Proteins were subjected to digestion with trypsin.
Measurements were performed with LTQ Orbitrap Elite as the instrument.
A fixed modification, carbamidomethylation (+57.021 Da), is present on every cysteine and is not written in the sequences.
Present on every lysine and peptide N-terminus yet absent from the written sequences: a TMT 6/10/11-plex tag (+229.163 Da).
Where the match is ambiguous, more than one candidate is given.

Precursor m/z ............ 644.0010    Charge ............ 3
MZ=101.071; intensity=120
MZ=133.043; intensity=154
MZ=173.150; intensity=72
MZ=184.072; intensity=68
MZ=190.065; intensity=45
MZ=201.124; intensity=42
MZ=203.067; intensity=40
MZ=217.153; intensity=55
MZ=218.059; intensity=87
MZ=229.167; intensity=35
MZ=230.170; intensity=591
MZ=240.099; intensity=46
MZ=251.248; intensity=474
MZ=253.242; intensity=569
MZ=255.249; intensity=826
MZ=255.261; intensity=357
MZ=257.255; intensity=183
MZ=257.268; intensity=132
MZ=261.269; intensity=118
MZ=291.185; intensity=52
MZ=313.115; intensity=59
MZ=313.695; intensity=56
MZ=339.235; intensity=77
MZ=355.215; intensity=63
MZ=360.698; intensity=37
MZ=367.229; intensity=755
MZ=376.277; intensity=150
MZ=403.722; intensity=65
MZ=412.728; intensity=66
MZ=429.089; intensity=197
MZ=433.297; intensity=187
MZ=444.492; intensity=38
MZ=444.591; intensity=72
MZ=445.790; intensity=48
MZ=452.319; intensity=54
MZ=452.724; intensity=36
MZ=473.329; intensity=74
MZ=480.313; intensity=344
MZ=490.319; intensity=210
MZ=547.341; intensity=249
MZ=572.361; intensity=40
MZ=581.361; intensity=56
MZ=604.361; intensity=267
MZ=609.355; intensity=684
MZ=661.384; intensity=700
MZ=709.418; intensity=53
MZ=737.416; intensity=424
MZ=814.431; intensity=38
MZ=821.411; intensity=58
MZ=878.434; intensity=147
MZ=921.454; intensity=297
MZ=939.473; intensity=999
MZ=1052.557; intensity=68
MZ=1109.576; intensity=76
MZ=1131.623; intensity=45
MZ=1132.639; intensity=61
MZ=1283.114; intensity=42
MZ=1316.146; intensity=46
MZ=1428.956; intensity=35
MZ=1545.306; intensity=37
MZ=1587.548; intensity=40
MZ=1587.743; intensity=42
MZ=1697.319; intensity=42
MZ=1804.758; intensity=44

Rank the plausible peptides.
HIEQSDLGCGGGGGK
ID confidence: 99%

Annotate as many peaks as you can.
{"101.071": "imm(Q)", "133.043": "imm(C(cam))", "190.065": "internal GC-CO", "203.067": "internal SD", "217.153": "y2++", "218.059": "internal GC", "230.170": "cleaved tag", "339.235": "a1+", "360.698": "b4-NH3++", "367.229": "b1+", "376.277": "y1+", "403.722": "b5-H2O++", "412.728": "b5++", "433.297": "y2+", "452.319": "a2+", "480.313": "b2+", "490.319": "y3+", "547.341": "y4+", "581.361": "a3+", "604.361": "y5+", "609.355": "b3+", "661.384": "y6+", "709.418": "a4+", "737.416": "b4+", "821.411": "y7+", "878.434": "y8+", "921.454": "b6-H2O+", "939.473": "b6+", "1052.557": "b7+", "1109.576": "b8+"}

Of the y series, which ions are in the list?
y1, y2, y3, y4, y5, y6, y7 and y8.